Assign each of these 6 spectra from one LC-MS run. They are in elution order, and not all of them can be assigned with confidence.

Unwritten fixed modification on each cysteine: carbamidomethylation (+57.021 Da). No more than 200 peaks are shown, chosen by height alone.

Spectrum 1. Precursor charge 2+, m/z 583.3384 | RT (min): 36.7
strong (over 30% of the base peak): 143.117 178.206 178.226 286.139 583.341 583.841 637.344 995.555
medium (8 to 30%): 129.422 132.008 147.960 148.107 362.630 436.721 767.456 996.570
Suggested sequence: AVDLIQK[GG]HK [80%]; or AVDLIQKHK[GG] [10%]
Peak labels (top candidate): 767.456 = y5, 995.555 = y7, 286.139 = b3, 637.344 = y4-NH3, 143.117 = a2, 583.341 = precursor²⁺, 583.841 = precursor²⁺ iso1

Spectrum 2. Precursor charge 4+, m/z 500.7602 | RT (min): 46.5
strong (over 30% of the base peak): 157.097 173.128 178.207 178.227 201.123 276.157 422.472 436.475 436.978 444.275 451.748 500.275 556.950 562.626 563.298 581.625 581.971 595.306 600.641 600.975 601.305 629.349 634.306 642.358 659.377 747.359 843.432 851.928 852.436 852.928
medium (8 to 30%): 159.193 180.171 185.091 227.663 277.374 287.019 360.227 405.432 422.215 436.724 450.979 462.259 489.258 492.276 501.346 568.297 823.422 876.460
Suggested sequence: ISPPIKEEETK[GG]GDSVEK [85%]; or ISPPIK[GG]EEETKGDSVEK [5%]
Peak labels (top candidate): 276.157 = y2, 462.259 = y4, 634.306 = y6, 876.460 = y7, 489.258 = y8²⁺, 851.928 = y14²⁺, 568.297 = y14³⁺, 600.641 = y15³⁺, 201.123 = b2, 843.432 = y14-NH3²⁺, 173.128 = a2, 500.275 = int IKEE, 600.975 = y15³⁺ iso1, 601.305 = y15³⁺ iso2, 852.436 = y14²⁺ iso1

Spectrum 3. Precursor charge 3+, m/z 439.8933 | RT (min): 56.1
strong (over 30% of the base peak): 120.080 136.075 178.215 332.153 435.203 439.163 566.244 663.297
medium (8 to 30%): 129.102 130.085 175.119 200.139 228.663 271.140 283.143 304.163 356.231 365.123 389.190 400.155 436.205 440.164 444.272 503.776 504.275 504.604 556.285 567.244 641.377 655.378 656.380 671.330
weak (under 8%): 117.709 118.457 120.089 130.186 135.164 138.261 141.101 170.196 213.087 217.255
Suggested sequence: LK[GG]ALDPMMER [99%]
Peak labels: 175.119 = y1, 304.163 = y2, 435.203 = y3, 566.244 = y4, 663.297 = y5, 332.153 = y5²⁺, 356.231 = b2, 655.378 = b5, 436.205 = y3 iso1, 567.244 = y4 iso1, 656.380 = b5 iso1

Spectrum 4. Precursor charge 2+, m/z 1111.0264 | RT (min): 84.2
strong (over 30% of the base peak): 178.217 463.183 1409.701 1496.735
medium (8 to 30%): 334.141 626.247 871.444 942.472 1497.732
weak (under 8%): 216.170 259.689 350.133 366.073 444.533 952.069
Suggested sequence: [Acetyl]-AGYEYVSPEQLAGFDK[GG]YK [85%]
Peak labels: 871.444 = y6, 942.472 = y7, 1409.701 = y11, 1496.735 = y12, 334.141 = b3, 463.183 = b4, 626.247 = b5, 350.133 = int GYE, 1497.732 = y12 iso1

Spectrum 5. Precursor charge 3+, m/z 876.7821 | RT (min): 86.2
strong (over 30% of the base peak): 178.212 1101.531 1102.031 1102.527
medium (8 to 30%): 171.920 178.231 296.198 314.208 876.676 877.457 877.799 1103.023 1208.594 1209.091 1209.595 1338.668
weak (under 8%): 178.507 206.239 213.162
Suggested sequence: VLTLPLQAHHAMEK[GG]MEEFVYK [55%]
Peak labels: 1101.531 = y17²⁺, 1208.594 = y19²⁺, 213.162 = b2, 314.208 = b3, 296.198 = b3-H2O, 1102.031 = y17²⁺ iso1, 1102.527 = y17²⁺ iso2, 1103.023 = y17²⁺ iso3, 1209.091 = y19²⁺ iso1, 1209.595 = y19²⁺ iso2

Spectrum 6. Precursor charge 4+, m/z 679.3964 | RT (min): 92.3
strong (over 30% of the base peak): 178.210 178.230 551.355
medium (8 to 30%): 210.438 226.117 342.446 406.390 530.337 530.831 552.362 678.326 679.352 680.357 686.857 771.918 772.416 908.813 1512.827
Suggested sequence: SLK[GG]RPLEATFDLGIPQAVLPPLPK [60%]
Peak labels: 551.355 = y5, 530.337 = y10²⁺, 686.857 = b11²⁺, 771.918 = b13²⁺, 552.362 = y5 iso1, 772.416 = b13²⁺ iso1

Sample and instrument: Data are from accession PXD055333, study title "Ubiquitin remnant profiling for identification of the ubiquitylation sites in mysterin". Organism: Homo sapiens. Experimental condition: strain: HEK293T; material: cells; extract: K-ε-GG ubiquitin remnant peptide enrichment. The digest was prepared with trypsin. Fragmentation: HCD; instrument: Orbitrap Fusion Lumos.